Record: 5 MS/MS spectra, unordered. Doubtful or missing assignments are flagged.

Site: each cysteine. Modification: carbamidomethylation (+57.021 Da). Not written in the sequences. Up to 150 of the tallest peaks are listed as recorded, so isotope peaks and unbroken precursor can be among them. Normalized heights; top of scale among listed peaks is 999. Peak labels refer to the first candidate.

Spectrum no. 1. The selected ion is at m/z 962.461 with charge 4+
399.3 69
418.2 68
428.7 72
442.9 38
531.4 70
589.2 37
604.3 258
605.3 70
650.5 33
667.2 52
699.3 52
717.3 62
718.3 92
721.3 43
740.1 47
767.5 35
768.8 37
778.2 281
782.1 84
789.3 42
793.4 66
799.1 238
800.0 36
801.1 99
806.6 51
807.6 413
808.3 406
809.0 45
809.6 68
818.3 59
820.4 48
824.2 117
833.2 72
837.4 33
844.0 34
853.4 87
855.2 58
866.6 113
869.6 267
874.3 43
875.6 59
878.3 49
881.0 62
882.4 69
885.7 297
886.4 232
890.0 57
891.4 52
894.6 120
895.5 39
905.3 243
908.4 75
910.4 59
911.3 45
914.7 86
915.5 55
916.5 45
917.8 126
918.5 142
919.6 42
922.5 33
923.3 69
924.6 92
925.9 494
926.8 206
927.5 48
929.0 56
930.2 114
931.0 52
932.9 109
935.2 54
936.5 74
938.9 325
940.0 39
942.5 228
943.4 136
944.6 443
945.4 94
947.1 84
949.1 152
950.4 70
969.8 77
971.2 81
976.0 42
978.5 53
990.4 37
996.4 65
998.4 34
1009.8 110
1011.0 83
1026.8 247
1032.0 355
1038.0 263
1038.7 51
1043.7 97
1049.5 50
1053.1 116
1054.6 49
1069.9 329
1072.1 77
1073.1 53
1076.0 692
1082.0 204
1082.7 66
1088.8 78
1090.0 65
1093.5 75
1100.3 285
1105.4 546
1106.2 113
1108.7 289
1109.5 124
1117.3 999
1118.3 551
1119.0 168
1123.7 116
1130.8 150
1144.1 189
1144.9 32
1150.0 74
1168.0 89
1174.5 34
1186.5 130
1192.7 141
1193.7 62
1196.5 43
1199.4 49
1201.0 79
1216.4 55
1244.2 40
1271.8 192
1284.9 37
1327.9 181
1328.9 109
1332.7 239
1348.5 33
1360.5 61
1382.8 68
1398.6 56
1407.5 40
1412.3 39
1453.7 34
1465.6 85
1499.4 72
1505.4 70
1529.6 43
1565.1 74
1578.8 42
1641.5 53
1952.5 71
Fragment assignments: 418.2 y4; 604.3 y6; 605.3 y6 M+1; 807.6 y16^2; 808.3 b8-18; 818.3 y8; 853.4 b17^2; 905.3 y9; 910.4 b9-17; 938.9 b28^3; 944.6 b19^2; 971.2 y19-18^2; 1009.8 b20^2; 1053.1 b21^2; 1072.1 y21^2; 1082.0 b32^3; 1093.5 b11-18; 1105.4 b33^3; 1108.7 b22-18^2; 1117.3 b22^2; 1144.1 b34^3; 1174.5 y12-18; 1192.7 y12; 1193.7 y12 M+1; 1271.8 y25^2 or b25^2; 1412.3 y28^2
Hits:
  EEASKPSPTPSPPKPSSPSQ(deam)SEPPNLGTESTIADAGDR | 35%
  EEASKPSPTPSPPKPSSPSQSEPPNLGTESTIADAGDR via the M+1 peak | 10%
  EEASKPSPTPSPPKPSSPSQSEPPN(deam)LGTESTIADAGDR | 10%

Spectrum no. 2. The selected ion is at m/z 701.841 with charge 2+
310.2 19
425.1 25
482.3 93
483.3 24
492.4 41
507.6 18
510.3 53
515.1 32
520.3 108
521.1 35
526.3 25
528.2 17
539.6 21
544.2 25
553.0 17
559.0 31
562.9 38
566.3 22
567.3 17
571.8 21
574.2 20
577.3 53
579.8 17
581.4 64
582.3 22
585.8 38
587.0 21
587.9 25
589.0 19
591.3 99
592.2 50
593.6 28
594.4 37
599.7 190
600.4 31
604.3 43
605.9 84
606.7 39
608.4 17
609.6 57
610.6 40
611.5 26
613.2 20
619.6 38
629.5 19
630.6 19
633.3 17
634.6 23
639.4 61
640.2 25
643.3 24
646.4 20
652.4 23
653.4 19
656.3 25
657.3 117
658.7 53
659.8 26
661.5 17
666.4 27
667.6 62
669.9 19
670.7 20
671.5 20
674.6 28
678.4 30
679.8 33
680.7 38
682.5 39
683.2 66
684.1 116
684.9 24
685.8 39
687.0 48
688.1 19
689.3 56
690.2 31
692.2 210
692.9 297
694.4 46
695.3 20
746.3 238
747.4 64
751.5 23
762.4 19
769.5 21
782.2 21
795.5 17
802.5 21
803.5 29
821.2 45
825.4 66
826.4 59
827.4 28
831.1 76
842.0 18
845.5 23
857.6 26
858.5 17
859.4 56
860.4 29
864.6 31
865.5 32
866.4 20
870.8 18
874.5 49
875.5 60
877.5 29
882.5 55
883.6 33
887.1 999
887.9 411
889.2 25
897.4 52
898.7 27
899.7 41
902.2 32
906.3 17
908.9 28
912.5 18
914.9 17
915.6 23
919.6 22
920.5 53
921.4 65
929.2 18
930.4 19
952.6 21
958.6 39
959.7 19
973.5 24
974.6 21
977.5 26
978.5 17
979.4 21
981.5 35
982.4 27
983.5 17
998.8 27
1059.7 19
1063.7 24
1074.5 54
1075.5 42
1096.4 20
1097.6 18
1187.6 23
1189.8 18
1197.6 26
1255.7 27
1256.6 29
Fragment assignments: 482.3 y4; 483.3 y4 M+1; 577.3 b6; 581.4 y5; 582.3 y5 M+1; 599.7 y11^2; 692.2 p-18^2; 694.4 y6; 695.3 y6 M+1; 803.5 b8-18; 825.4 y7; 920.5 b9; 977.5 b10; 978.5 b10 M+1; 981.5 y9; 982.4 y9 M+1; 1074.5 b11-18; 1075.5 b11-18 M+1; 1197.6 y11; 1255.7 b12
Hits:
  GFTDGVMLVGDYK via the M+1 peak | 95%

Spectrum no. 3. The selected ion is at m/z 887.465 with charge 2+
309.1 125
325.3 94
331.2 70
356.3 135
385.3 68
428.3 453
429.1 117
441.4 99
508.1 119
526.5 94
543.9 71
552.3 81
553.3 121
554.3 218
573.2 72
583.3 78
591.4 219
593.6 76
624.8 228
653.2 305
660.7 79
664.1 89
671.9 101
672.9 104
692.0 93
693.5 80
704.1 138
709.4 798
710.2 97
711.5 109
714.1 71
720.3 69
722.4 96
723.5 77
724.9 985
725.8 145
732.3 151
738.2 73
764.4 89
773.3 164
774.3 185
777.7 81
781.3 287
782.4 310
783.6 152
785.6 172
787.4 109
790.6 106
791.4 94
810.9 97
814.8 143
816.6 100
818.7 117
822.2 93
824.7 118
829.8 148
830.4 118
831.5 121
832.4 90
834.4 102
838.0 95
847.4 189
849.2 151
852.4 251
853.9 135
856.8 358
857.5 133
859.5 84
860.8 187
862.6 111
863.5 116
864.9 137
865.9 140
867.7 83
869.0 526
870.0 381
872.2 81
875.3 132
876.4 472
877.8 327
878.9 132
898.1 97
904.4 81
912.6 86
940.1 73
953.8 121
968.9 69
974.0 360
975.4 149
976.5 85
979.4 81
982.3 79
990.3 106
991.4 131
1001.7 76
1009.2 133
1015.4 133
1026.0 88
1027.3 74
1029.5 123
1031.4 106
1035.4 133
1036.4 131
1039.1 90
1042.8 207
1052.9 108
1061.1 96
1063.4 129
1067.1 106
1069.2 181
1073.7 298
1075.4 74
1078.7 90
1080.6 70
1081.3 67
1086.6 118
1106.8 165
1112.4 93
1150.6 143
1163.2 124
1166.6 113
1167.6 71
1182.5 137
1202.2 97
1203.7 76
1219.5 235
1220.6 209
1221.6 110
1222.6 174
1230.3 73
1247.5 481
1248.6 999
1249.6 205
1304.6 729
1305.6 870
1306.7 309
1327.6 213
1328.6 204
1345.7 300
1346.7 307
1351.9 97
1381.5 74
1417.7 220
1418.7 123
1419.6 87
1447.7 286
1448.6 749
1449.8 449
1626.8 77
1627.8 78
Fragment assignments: 331.2 y3; 356.3 b3; 428.3 y4; 429.1 y4 M+1; 573.2 y5-18; 591.4 y5; 653.2 y12^2; 709.4 y13^2; 876.4 y8; 877.8 p-18^2; 990.3 y9; 1063.4 b10-18; 1150.6 y10; 1182.5 b11; 1247.5 y11; 1304.6 y12; 1327.6 b12-18; 1345.7 b12; 1346.7 b12 M+1; 1417.7 y13; 1418.7 y13 M+1; 1626.8 b15; 1627.8 b15 M+1
Hits:
  ILEIGPCNPSTYPIAK via the M+1 peak | 98%

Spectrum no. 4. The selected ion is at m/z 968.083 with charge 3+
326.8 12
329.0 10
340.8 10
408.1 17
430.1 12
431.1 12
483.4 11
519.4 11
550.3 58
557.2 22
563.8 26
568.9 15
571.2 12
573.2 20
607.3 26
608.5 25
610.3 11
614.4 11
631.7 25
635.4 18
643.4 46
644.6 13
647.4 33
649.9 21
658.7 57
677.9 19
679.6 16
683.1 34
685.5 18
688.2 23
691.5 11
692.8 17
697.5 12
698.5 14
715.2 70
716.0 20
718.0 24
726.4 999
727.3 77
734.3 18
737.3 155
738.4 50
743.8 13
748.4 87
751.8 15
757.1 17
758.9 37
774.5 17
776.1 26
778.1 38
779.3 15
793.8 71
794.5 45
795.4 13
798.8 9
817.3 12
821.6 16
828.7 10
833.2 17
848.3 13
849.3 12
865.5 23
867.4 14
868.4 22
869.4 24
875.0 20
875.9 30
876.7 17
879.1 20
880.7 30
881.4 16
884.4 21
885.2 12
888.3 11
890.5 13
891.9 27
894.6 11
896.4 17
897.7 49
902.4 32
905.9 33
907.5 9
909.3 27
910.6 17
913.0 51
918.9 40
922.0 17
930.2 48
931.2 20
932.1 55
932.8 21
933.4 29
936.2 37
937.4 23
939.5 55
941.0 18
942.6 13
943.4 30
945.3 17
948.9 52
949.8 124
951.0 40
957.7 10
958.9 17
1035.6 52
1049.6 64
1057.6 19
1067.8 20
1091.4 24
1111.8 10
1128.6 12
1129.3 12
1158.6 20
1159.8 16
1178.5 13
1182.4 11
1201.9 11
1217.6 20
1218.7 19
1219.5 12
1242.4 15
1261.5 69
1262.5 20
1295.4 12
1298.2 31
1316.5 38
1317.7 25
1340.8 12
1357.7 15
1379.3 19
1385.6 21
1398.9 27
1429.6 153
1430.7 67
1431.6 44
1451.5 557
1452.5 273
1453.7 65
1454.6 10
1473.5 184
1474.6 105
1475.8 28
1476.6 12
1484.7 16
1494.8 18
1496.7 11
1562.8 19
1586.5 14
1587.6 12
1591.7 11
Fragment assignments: 647.4 y5; 737.3 y13^2; 793.8 y14^2; 1035.6 b19^2; 1217.6 b11; 1218.7 b11 M+1; 1261.5 y11; 1262.5 y11 M+1; 1316.5 b12; 1317.7 b12 M+1; 1429.6 b13; 1430.7 b13 M+1; 1473.5 y13; 1474.6 y13 M+1
Hits:
  STEDDRPSAEEVLPDPSDEGEQENEK | 90%

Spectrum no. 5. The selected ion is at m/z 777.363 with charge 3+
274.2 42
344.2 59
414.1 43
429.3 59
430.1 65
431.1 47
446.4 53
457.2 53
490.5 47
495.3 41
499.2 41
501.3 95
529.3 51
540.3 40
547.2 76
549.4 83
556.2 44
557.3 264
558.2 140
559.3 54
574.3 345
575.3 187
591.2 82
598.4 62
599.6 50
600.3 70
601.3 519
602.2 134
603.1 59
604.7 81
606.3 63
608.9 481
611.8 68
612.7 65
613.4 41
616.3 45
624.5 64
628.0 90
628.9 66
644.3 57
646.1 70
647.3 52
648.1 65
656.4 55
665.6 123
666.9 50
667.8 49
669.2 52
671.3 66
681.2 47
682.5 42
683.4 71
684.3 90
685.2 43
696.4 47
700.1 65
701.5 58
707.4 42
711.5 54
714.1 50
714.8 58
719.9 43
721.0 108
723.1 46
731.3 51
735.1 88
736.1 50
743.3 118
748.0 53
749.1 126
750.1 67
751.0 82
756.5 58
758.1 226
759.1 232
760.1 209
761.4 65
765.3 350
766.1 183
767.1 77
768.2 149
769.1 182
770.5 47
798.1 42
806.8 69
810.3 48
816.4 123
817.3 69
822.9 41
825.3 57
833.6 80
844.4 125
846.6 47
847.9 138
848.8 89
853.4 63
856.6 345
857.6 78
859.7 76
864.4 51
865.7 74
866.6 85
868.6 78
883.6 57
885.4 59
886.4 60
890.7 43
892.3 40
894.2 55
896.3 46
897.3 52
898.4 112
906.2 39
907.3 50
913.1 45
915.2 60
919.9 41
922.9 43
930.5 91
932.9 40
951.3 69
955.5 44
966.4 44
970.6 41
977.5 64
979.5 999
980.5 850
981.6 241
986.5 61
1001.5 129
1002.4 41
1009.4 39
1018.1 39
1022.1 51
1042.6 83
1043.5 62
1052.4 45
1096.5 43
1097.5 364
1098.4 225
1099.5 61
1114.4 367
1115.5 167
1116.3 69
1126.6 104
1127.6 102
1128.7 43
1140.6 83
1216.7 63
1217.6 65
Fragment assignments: 274.2 y2; 430.1 b4; 601.3 y5; 602.2 y5 M+1; 608.9 y12^2; 665.6 y13^2; 684.3 b14-18^2; 758.1 y15^2; 844.4 y8; 856.6 b18-18^2; 930.5 b9; 1001.5 b10; 1002.4 b10 M+1; 1114.4 b11; 1115.5 b11 M+1
Hits:
  NDEASEGINALPSSTGSVPDDVR | 90%

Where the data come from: The sample under study is from Ceratopteris richardii. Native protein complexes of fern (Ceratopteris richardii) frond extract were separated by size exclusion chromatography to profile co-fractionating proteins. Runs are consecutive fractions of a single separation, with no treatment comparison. Protein cleavage by trypsin. Data were collected on Orbitrap Fusion. Expect fragment mass errors of up to 0.5 m/z.